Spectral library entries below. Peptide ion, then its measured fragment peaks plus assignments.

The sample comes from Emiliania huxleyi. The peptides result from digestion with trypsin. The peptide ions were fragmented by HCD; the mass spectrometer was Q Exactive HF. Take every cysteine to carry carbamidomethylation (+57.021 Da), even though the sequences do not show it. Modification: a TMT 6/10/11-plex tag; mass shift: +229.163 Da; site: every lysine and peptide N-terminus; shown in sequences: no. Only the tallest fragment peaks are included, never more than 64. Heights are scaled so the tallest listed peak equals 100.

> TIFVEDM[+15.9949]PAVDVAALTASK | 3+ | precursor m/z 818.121
102.056	5	imm. E
120.081	25	imm. F
132.081	8	?
136.076	19	?
141.102	27	int. PA-28
155.082	9	?
159.092	38	?
169.097	37	int. PA
173.150	6	?
175.119	9	?
176.160	5	?
181.097	6	?
183.149	7	?
186.153	5	?
187.108	11	int. VD-28
188.160	6	?
196.145	8	?
197.129	13	int. LT-18
199.072	7	?
215.103	6	int. VD
215.139	37	int. LT
225.124	8	?
226.119	6	?
230.170	89	cleaved tag
242.150	6	int. VAA
244.108	6	?
245.077	6	int. ED
248.181	10	?
263.070	6	int. DM[+15.9949]
268.166	13	int. PAV
286.140	7	int. AVD
301.207	8	?
325.187	18	?
326.171	17	?
331.218	12	b1
343.254	5	?
359.213	17	?
374.102	14	int. EDM[+15.9949]-18
375.273	5	?
376.276	100	y1
383.193	44	int. PAVD
392.113	5	int. EDM[+15.9949]
402.256	8	?
430.250	37	?
433.297	7	?
444.302	17	b2
463.308	100	y2
473.329	5	?
501.324	11	?
529.319	44	?
534.345	53	y3
541.276	7	?
579.325	5	?
591.371	33	b3
625.320	6	?
635.393	37	y4
690.439	27	b4
727.419	6	?
748.478	8	y5
874.488	6	?
931.510	24	?
934.509	32	b6
1017.546	9	b7-64
1081.545	24	b7
Confidence: very strong

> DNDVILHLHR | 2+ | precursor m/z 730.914
110.072	34	imm. H
115.087	4	?
116.071	5	?
155.093	4	?
158.093	11	y1-17
166.061	3	?
173.150	9	?
175.119	41	y1
176.160	8	?
186.153	9	?
188.160	12	?
223.156	4	?
229.167	5	?
230.170	100	cleaved tag
234.135	4	?
247.197	6	?
248.181	13	?
251.151	17	?
252.146	6	?
273.213	16	?
287.192	5	?
295.152	6	y2-17
301.208	11	?
312.178	6	y2
317.203	9	a1
331.218	4	?
345.197	12	b1
359.213	4	?
364.234	6	int. ILH
370.199	4	?
376.276	27	?
388.240	10	?
400.277	6	?
425.262	4	y3
430.251	7	?
443.282	3	?
447.313	4	?
458.283	3	?
459.240	6	b2
487.273	4	?
487.307	4	?
489.360	7	?
501.324	5	?
502.284	4	?
503.266	11	?
529.318	4	?
562.321	4	y4
574.268	39	b3
602.335	31	?
617.310	6	?
673.336	20	b4
675.406	4	y5
688.383	4	?
703.381	6	?
786.420	19	b5
788.489	3	y6
845.421	4	?
887.558	10	y7
899.505	20	b6
959.570	3	?
973.473	5	?
1036.564	5	b7
1116.626	4	y9
1414.744	4	?
Confidence: very strong

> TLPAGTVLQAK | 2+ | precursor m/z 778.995
110.072	2	?
120.081	3	?
136.076	3	?
141.102	3	?
155.082	3	?
158.093	3	?
169.097	3	?
169.134	3	?
173.150	13	?
175.119	11	?
175.157	4	?
176.160	8	?
183.149	5	?
186.153	8	?
188.160	7	?
197.129	2	?
211.144	3	?
212.103	2	?
226.119	4	int. PAG
229.167	4	?
230.170	100	cleaved tag
248.181	6	?
259.197	3	?
273.213	4	?
287.192	14	?
301.207	4	?
301.244	2	?
303.223	15	a1
309.156	4	?
313.207	7	?
313.244	2	?
315.260	8	?
329.239	2	?
330.233	2	?
331.218	41	b1
343.255	11	?
345.197	2	?
372.281	4	?
376.276	21	y1
378.235	2	?
393.233	2	?
400.276	6	?
408.224	4	?
414.292	5	?
416.307	10	a2
426.236	2	int. PAGTV
426.291	6	b2-18
444.302	19	b2
447.313	12	y2
459.766	8	?
543.335	7	?
558.345	4	y3-17
563.303	4	?
575.372	7	y3
602.335	3	?
612.392	2	b4
614.372	4	?
688.456	5	y4
787.524	2	y5
869.530	3	b7
942.544	3	?
945.593	3	y7
1013.581	2	?
1113.683	6	y9
Confidence: very strong

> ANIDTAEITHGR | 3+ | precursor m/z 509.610
102.055	8	imm. E
110.072	27	imm. H
112.087	10	imm. R-17
115.087	5	?
116.071	11	?
120.081	9	?
145.097	6	int. TA-28
157.108	5	y1-18
158.093	24	y1-17
173.092	6	int. TA
173.150	9	?
175.119	100	y1
176.160	8	?
185.104	12	y3(2+)
186.153	7	?
188.160	10	?
195.088	18	int. HG
199.072	6	?
215.139	7	int. IT
230.170	100	cleaved tag
232.141	17	y2
235.627	6	y4(2+)
239.114	15	int. TH
242.160	10	?
248.181	13	?
269.125	6	?
273.213	7	a1
276.167	9	?
301.207	18	b1
304.162	38	?
315.259	12	?
329.239	6	?
343.254	28	?
345.197	5	?
352.173	6	y3-17
369.199	16	y3
376.276	24	?
387.255	8	a2
415.250	58	b2
430.287	9	?
433.205	5	?
456.338	14	?
460.224	5	?
470.247	27	y4
476.779	7	?
477.281	16	?
500.340	12	a3
528.335	25	b3
572.397	11	?
583.331	22	y5
585.382	18	?
601.360	5	?
630.330	5	?
631.333	9	?
643.362	34	b4
673.405	6	?
686.429	5	?
712.373	9	y6
714.424	8	?
726.399	8	b5-18
744.411	8	b5
860.454	6	?
863.457	5	?
944.488	5	b7
Confidence: very strong

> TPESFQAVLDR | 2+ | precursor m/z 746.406
101.071	2	imm. Q
112.087	2	imm. R-17
115.087	4	?
116.071	7	?
120.081	22	imm. F
157.109	2	y1-18
158.056	2	?
158.093	8	y1-17
165.103	2	?
171.113	2	int. AV
173.150	16	?
175.119	64	y1
175.157	5	?
176.160	17	?
185.165	2	?
186.153	8	?
188.160	12	?
199.108	6	int. PE-28
200.103	2	int. QA
207.113	5	int. SF-28
212.103	2	?
227.103	8	int. PE
229.167	2	?
230.171	100	cleaved tag
235.108	2	int. SF
248.181	2	?
259.197	9	?
273.120	5	y2-17
276.135	7	int. FQ
287.192	25	?
296.124	2	int. PES-18
302.220	4	?
303.223	41	a1
303.233	2	?
314.135	5	int. PES
317.203	2	?
331.218	33	b1
344.214	2	?
376.276	2	?
386.203	4	y3-17
387.206	6	?
403.230	2	y3
434.204	2	int. SFQA
443.193	2	?
495.760	2	?
502.298	1	y4
557.313	8	b3
562.288	2	?
573.336	2	y5
589.262	2	int. PESFQ
626.335	6	b4-18
644.346	16	b4
660.297	2	int. PESFQA
759.367	2	?
791.414	4	b5
919.472	9	b6
935.495	11	y8
987.479	2	?
990.509	8	b7
1161.591	18	y10
1337.688	2	?
1410.788	4	?
1410.877	4	?
1410.999	6	?
Confidence: very strong